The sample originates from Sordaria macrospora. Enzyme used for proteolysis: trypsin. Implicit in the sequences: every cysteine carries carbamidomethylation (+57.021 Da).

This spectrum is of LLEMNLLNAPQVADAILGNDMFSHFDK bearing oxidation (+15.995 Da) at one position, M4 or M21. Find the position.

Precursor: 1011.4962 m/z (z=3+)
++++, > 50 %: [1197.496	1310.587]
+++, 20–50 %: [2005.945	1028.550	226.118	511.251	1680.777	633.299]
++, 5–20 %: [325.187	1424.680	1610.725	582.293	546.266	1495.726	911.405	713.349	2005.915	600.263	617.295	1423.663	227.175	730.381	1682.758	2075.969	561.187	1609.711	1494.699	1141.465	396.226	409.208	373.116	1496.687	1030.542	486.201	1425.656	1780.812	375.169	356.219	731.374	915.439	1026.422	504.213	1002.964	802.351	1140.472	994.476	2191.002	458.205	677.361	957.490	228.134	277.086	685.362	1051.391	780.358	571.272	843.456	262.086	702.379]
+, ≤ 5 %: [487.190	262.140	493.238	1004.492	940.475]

The site is M4, and the peptide is written LLEM(+15.99)NLLNAPQVADAILGNDMFSHFDK. Evidence: b9 at 1028.550, y10 at 1197.496 and y11 at 1310.587. Fits M4. Does not fit M21.

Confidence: 99%
Annotated peaks: 226.118: internal PQ | 227.175: b2 | 228.134: internal NL | 262.086: internal M(+15.99)N | 262.140: y2 | 277.086: internal EM(+15.99) | 325.187: internal PQV | 356.219: b3 | 375.169: internal M(+15.99)NL | 396.226: internal LNAP | 409.208: y3 | 487.190: internal SHFD | 504.213: internal LEM(+15.99)N | 511.251: internal PQVAD | 546.266: y4 | 600.263: b5-NH3 | 617.295: b5 | 633.299: y5 | 702.379: a6 | 713.349: b6-NH3 | 730.381: b6 | 780.358: y6 | 843.456: b7 | 911.405: y7 | 940.475: b8-NH3 | 957.490: b8 | 994.476: y18-NH3 2+ | 1002.964: y18 2+ | 1026.422: y8 | 1028.550: b9 | 1140.472: y9 | 1197.496: y10 | 1310.587: y11 | 1423.663: y12 | 1494.699: y13 | 1609.711: y14 | 1610.725: y14 isotope | 1680.777: y15 | 2075.969: y19